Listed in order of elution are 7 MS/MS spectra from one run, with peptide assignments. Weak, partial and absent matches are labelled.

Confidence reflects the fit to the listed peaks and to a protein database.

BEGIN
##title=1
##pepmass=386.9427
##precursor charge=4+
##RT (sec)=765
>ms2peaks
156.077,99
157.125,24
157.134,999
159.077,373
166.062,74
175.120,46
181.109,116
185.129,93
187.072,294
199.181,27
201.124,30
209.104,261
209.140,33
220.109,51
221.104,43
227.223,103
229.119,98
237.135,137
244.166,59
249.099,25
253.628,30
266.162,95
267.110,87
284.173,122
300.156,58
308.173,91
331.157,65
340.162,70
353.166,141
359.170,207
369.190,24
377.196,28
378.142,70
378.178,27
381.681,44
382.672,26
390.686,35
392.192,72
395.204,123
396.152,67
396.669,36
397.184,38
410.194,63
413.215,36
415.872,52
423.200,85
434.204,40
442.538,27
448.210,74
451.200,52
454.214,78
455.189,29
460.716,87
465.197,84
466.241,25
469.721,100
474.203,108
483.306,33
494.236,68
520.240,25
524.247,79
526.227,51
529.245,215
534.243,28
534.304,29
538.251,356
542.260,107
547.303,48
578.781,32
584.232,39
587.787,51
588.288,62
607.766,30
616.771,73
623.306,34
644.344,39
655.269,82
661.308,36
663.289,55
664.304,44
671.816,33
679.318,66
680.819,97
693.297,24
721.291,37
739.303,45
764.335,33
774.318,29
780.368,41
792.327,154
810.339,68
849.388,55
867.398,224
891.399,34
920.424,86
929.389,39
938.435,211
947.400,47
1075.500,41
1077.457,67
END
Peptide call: none found

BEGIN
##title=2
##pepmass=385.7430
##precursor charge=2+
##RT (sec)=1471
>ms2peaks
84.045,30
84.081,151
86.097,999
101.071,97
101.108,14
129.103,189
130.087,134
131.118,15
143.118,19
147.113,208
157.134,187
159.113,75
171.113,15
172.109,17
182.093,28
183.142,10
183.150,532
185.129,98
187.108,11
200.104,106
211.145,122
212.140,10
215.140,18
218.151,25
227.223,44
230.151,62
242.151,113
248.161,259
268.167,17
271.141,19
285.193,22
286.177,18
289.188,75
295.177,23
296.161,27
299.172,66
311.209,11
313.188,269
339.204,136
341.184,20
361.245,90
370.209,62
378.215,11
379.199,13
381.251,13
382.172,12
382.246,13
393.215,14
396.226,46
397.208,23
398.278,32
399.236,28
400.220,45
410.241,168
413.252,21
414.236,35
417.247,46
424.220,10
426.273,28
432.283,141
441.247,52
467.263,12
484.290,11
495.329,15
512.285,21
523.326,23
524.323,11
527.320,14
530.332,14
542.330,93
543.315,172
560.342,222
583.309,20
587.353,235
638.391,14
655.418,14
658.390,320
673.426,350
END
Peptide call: PLQAITK
P(correct): 99%
Mods: none
Theoretical neutral mass: 769.4698 Da
Taxon: Danio rerio
Order taken from the database: none
Assignments: imm(L/I) at 86.097; a2 at 183.150; y6 at 673.426; internal-LQA at 313.188; y2 at 248.161; y5 at 560.342; y1 at 147.113; y1-18 at 129.103; internal-AI-28 at 157.134; y5-17 at 543.315; b4 at 410.241; imm(K-17) at 84.081; y4 at 432.283; b3 at 339.204; y1-17 at 130.087; b2 at 211.145; internal-LQ at 242.151; internal-QA at 200.104; internal-AI at 185.129; imm(Q) at 101.071; y5-18 at 542.330; y3 at 361.245; y2-18 at 230.151; internal-QAIT at 414.236; imm(Q-17) at 84.045; internal-LQAI at 426.273; b5 at 523.326; internal-AIT at 286.177; internal-IT at 215.140; internal-AIT-18 at 268.167; internal-QA-28 at 172.109; a5 at 495.329; imm(K) at 101.108; y6-18 at 655.418; b4-17 at 393.215; a4 at 382.246; a3 at 311.209

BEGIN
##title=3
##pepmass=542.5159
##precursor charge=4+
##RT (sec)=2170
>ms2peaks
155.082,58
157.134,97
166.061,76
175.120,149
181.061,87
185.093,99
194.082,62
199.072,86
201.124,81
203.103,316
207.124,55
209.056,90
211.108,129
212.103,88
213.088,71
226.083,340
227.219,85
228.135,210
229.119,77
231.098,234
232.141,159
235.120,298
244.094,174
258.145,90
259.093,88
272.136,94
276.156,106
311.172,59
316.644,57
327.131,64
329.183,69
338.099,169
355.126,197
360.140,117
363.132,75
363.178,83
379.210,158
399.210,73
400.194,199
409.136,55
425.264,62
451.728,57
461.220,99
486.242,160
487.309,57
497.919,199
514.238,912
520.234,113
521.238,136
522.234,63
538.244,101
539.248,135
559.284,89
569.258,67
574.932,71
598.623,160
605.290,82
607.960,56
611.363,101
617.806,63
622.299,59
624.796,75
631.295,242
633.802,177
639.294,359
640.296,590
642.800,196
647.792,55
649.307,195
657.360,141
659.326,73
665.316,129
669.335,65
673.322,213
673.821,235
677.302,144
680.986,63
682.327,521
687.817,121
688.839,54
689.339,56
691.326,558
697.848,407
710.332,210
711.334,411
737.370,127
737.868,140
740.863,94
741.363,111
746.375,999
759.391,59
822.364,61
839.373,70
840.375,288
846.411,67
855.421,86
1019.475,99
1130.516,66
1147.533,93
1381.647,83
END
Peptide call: VQTEEVVPHQMEKPEEEK picked at isotope +1
P(correct): 99%
Mods: none
Theoretical neutral mass: 2165.0310 Da
Taxon: Danio rerio
Order taken from the database: V1-Q2, E4-V6, M11-E12, P14-E15, E17-K18
Assignments: y11(2+) at 691.326; y11-18(2+) at 682.327; y3(2+) at 203.103; y5 at 631.295; b2 at 228.135; y10(2+) at 642.800; internal-MEKP at 486.242; b2-17 at 211.108; internal-TEE at 360.140; y12(2+) 13C at 741.363; y2 at 276.156; y11(3+) at 461.220; y8 at 1019.475; y12(2+) at 740.863; y9 at 1147.533; y2-18 at 258.145; y11 at 1381.647; internal-PHQ at 363.178; b3 at 329.183; b5-18 at 569.258; y14-17(2+) at 846.411; y9-17 at 1130.516; y6 at 759.391; b3-18 at 311.172

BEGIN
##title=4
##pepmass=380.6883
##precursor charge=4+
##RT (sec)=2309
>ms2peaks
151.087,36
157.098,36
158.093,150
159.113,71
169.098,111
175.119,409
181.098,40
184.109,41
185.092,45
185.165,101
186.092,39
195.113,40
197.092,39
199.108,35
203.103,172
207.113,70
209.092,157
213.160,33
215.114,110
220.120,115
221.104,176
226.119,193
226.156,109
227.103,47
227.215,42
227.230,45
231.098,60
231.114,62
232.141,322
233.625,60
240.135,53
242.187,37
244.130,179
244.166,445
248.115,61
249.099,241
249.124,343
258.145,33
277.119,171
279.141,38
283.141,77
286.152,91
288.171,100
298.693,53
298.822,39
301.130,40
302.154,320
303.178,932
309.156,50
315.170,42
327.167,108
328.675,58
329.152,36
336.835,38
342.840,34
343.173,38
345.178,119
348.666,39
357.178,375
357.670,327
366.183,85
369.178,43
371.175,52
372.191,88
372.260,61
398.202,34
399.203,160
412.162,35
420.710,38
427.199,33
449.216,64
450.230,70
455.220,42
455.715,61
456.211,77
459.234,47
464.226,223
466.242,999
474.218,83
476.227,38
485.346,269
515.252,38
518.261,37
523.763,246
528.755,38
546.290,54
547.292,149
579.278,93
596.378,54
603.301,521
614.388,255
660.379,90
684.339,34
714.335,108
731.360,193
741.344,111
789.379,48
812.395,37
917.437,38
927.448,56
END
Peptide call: DKTEFS[-18.0106]VQHYAGR
P(correct): 85%
Other candidates: other - 15%
Mods: dehydration on S6
Theoretical neutral mass: 1518.7215 Da
Taxon: Danio rerio
Order taken from the database: D1-K2, S6-V7
Assignments: y4 at 466.242; y3 at 303.178; y5 at 603.301; y1 at 175.119; internal-EF-28 at 249.124; y6-17(2+) at 357.670; y2 at 232.141; y5(2+) at 302.154; y9(2+) at 523.763; b2-18 at 226.119; y6 at 731.360; b2 at 244.130; internal-TE-28 at 203.103; internal-EF at 277.119; y1-17 at 158.093; b3 at 345.178; internal-S[-18.0106]V at 169.098; y2-17 at 215.114; y6-17 at 714.335; b3-18 at 327.167; y10-18(2+) at 579.278; y3-17 at 286.152; y6(2+) at 366.183; b4 at 474.218; b4-18 at 456.211; y8(2+) at 450.230; b12(3+) at 449.216; internal-TE at 231.098; y4(2+) at 233.625; b7 at 789.379; b2-17 at 227.103; internal-HY at 301.130; b8 at 917.437; y9-17(2+) at 515.252; internal-S[-18.0106]V-18 at 151.087

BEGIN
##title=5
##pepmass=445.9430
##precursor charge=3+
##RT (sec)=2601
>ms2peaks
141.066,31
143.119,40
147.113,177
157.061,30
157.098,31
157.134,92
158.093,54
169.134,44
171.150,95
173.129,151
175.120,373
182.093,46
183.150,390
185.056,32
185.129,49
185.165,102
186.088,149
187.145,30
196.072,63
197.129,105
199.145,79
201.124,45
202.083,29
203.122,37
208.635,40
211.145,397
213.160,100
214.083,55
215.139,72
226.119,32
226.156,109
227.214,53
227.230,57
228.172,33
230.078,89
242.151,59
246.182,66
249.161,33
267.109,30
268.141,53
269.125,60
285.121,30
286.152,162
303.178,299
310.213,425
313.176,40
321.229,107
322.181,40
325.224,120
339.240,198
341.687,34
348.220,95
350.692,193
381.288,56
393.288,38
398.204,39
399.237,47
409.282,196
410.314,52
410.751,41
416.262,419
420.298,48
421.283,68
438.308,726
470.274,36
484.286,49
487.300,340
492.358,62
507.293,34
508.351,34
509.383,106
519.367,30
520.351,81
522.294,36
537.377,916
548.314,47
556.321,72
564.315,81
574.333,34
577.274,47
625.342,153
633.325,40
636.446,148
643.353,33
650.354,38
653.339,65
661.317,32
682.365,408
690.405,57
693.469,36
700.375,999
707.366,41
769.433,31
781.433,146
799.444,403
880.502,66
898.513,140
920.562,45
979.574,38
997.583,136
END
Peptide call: KPIVVVGS[-18.0106]SALQR
P(correct): 65%
Other candidates: KPIVVVGSS[-18.0106]ALQR - 20%
Localization is not certain.
Taxon: Danio rerio
Assignments for the first candidate: y7 at 700.375; b5 at 537.377; b4 at 438.308; b6-17(2+) at 310.213; y3 at 416.262; y7-18 at 682.365; y8 at 799.444; b4-17(2+) at 211.145; y1 at 175.120; y4 at 487.300; y2 at 303.178; b3 at 339.240; internal-PIVV at 409.282; y7(2+) at 350.692; y2-17 at 286.152; y6-18 at 625.342; b6 at 636.446; y8-18 at 781.433; y9 at 898.513; y10 at 997.583; b2 at 226.156; b3-18 at 321.229; a5 at 509.383; internal-IV-28 at 185.165; internal-IV at 213.160; internal-VV-28 at 171.150; internal-AL-28 at 157.134; b5-17 at 520.351; internal-VV at 199.145; y5-18 at 556.321; b4-17 at 421.283; y9-18 at 880.502; internal-GS[-18.0106]S-18 at 196.072; internal-LQ at 242.151; internal-GS[-18.0106]S at 214.083; y1-17 at 158.093; a4 at 410.314; internal-AL at 185.129; b4-18 at 420.298; y3-17 at 399.237; b10 at 920.562; y3(2+) at 208.635; y6-18(2+) at 313.176; y6(2+) at 322.181; y10-18 at 979.574; b7 at 693.469; y4-17 at 470.274; y5 at 574.333; y7-18(2+) at 341.687; internal-PIVVV at 508.351; y6 at 643.353; internal-VGS[-18.0106] at 226.119; internal-VG at 157.098; internal-GS[-18.0106]SA at 285.121; b5-18 at 519.367; internal-S[-18.0106]S at 157.061

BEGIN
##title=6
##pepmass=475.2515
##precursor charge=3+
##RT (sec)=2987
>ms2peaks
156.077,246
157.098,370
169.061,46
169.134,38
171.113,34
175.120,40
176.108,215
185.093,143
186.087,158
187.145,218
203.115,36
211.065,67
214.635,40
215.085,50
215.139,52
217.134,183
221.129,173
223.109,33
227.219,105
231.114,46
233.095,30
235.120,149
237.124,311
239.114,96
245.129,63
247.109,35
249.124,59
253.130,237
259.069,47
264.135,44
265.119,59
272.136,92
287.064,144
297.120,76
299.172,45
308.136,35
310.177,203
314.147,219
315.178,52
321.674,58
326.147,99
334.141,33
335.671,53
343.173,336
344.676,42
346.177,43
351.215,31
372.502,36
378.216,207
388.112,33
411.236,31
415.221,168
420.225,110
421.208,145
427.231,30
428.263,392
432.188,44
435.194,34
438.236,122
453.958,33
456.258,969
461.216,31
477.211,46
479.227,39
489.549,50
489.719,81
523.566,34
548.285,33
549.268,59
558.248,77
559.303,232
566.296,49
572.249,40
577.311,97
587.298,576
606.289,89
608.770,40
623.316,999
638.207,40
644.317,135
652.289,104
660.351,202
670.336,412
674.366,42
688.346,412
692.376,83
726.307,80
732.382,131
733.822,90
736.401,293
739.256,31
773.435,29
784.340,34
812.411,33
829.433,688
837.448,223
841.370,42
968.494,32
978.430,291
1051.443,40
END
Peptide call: RDAIMTIGQQYK
P(correct): 99%
Mods: none
Theoretical neutral mass: 1422.7289 Da
Taxon: Danio rerio
Specificity: one end was not made by the enzyme
Order taken from the database: R1-D2, Y11-K12
Assignments: y5 at 623.316; b4 at 456.258; b5 at 587.298; b6-18 at 670.336; b6 at 688.346; a4 at 428.263; b3 at 343.173; y6 at 736.401; a5 at 559.303; y7 at 837.448; internal-GQQ at 314.147; y2 at 310.177; a6 at 660.351; y3-17 at 421.208; y3 at 438.236; y3-18 at 420.225; b3-17 at 326.147; b2 at 272.136; y5-17 at 606.289; y4-17 at 549.268; b6-18(2+) at 335.671; a3 at 315.178; y4 at 566.296; internal-GQQY at 477.211; internal-IGQ at 299.172; b6(2+) at 344.676; y4-18 at 548.285; y8 at 968.494; internal-IGQQ at 427.231

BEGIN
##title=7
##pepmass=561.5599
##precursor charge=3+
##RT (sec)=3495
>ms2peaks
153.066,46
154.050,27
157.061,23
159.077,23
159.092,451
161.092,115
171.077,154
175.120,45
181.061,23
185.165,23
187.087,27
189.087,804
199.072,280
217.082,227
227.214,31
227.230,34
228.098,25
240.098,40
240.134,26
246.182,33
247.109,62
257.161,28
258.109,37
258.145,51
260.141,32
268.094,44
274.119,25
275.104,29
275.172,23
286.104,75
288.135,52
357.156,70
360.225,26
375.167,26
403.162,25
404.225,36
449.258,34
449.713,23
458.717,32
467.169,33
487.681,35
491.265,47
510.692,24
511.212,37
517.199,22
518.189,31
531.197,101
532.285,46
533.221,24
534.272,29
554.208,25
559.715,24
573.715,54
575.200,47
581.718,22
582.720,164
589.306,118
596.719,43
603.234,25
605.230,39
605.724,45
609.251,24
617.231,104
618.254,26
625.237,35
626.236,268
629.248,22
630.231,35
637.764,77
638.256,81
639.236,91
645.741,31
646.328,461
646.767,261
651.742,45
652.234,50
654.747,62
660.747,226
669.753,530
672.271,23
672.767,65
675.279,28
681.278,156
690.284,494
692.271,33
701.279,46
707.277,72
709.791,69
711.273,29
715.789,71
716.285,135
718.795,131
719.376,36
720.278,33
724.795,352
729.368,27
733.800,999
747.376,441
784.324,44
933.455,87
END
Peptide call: not identified

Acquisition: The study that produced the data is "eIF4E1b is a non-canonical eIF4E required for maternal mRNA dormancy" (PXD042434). The sample was sourced from Danio rerio. Digestion of the proteins employed trypsin. MS/MS fragmentation: HCD.